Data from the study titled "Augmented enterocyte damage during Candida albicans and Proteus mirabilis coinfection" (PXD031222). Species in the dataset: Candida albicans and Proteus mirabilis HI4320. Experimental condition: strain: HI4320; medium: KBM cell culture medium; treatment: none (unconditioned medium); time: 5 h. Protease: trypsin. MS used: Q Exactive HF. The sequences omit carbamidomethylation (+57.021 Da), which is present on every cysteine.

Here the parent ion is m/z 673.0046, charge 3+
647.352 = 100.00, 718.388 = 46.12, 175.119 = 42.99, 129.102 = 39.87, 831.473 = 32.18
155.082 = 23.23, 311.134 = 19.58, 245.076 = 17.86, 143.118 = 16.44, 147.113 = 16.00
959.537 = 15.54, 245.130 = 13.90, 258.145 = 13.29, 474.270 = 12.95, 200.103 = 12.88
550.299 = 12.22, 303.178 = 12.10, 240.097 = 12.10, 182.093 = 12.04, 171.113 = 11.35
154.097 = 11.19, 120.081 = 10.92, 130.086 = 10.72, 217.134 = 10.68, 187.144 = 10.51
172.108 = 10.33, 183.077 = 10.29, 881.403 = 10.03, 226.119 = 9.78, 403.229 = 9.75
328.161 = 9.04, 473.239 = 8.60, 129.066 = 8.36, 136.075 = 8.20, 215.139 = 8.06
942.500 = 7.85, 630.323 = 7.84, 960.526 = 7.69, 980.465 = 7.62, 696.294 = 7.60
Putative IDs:
1. QAQQEETDKQLAPFVER | near certain, 99%
Chemical formula: C86H137N25O31; Theoretical neutral mass: 2015.9912 Da; Cleavages seen: 9 of 16; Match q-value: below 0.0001; Taxon: Proteus mirabilis
Assignments: 120.081 imm. F | 172.108 a(2) | 175.119 y(1) | 182.093 b(2)-H2O | 183.077 b(2)-NH3 | 200.103 b(2) | 217.134 internal PF-CO | 245.130 internal PF | 311.134 b(3)-NH3 | 328.161 b(3) | 403.229 y(3) | 473.239 internal TDKQ | 550.299 y(4) | 630.323 y(5)-NH3 | 647.352 y(5) | 696.294 b(6)-H2O | 718.388 y(6) | 831.473 y(7) | 942.500 y(8)-NH3 | 959.537 y(8)